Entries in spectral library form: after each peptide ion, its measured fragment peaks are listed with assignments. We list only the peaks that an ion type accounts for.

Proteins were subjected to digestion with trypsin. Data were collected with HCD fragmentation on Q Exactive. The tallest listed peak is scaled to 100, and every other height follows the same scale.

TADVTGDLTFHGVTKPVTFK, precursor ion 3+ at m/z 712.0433
147.113 27 <y_1>
173.092 65 <b_2>
274.103 27 <internal TGD>
288.118 100 <b_3>
294.181 22 <y_2>
359.193 12 <a_4>
387.185 11 <b_4>
395.229 23 <y_3>
557.326 12 <y_10^2>
591.349 62 <y_5>
820.486 20 <y_7>
823.945 10 <y_15^2>
874.475 23 <y_16^2>
976.584 37 <y_9>
994.504 57 <b_19^2>
1113.651 20 <y_10>
Reliability: 99%

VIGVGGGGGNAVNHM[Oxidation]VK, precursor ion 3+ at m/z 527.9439
110.071 24 <Imm-H>
129.102 73 <y_1-H2O>
130.086 13 <y_1-NH3>
147.113 17 <y_1>
172.072 9 <internal GGG>
185.165 100 <a_2>
213.160 30 <b_2>
214.118 4 <internal GVG>
228.170 4 <y_2-H2O>
229.093 10 <internal GGN>
242.186 3 <a_3>
246.181 7 <y_2>
270.181 25 <b_3>
286.114 7 <internal GGGN>
329.218 6 <y_3-CH4SO>
393.216 9 <y_3>
399.142 3 <internal NHM[Oxidation]>
466.278 6 <y_4-CH4SO>
518.271 4 <y_11-CH4SO^2>
530.275 8 <y_4>
541.755 3 <y_11-NH3^2>
550.273 7 <y_11^2>
575.289 8 <y_13-CH4SO^2>
578.783 3 <y_12^2>
580.321 15 <y_5-CH4SO>
598.774 4 <y_13-NH3^2>
607.288 13 <y_13^2>
627.293 5 <y_5-NH3>
644.317 16 <y_5>
679.386 11 <y_6-CH4SO>
685.341 3 <y_15^2>
743.385 16 <y_6>
750.425 10 <y_7-CH4SO>
814.428 7 <y_7>
864.463 4 <y_8-CH4SO>
921.487 5 <y_9-CH4SO>
928.460 3 <y_8>
1092.558 3 <y_12-CH4SO>
1149.569 11 <y_13-CH4SO>
1196.555 3 <y_13-NH3>
1213.578 7 <y_13>
Reliability: 99%

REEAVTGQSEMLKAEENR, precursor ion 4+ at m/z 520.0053
157.108 5 <y_1-H2O>
158.093 8 <y_1-NH3>
159.077 14 <internal TG>
173.129 13 <internal VT-CO>
175.119 36 <y_1>
186.087 13 <internal GQ>
189.087 12 <internal SE-CO>
198.087 5 <internal QS-H2O>
199.071 7 <internal SE-H2O>
201.124 13 <internal VT>
216.098 7 <internal QS>
217.082 21 <internal SE>
242.187 5 <internal LK>
272.135 7 <y_2-NH3>
287.133 5 <internal TGQ>
289.161 21 <y_2>
348.121 11 <internal SEM>
373.696 6 <y_6^2>
387.197 16 <a_3>
415.195 39 <b_3>
418.202 9 <y_3>
458.235 24 <a_4>
486.231 100 <b_4>
495.756 13 <y_8^2>
547.247 15 <y_4>
557.305 48 <a_5>
585.300 62 <b_5>
603.791 13 <y_10^2>
618.284 64 <y_5>
659.315 11 <y_11-NH3^2>
686.344 6 <b_6>
687.826 7 <y_12-NH3^2>
696.335 8 <y_12^2>
729.357 7 <y_6-NH3>
743.375 8 <b_7>
746.379 54 <y_6>
746.858 12 <y_13^2>
796.399 7 <y_14^2>
859.471 25 <y_7>
990.499 23 <y_8>
1206.589 13 <y_10>
Reliability: 99%

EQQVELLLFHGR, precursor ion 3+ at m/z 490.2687
102.055 38 <a_1>
110.071 24 <Imm-H>
120.081 57 <Imm-F>
175.119 64 <y_1>
199.180 38 <internal LL-CO>
200.139 15 <internal QV-CO>
201.123 24 <internal VE-CO>
215.139 38 <internal EL-CO>
225.123 11 <internal EL-H2O>
227.175 34 <internal LL>
228.134 10 <internal QV>
229.118 36 <internal VE>
232.140 28 <y_2>
240.097 66 <b_2-H2O>
243.133 23 <internal EL>
258.108 15 <b_2>
258.635 9 <y_4^2>
285.134 12 <internal FH>
315.180 11 <y_5^2>
342.202 12 <internal VEL>
368.154 31 <b_3-H2O>
369.199 62 <y_3>
371.720 19 <y_6^2>
483.781 14 <y_8-H2O^2>
516.268 98 <y_4>
629.351 100 <y_5>
742.435 49 <y_6>
855.511 24 <y_7>
Reliability: 99%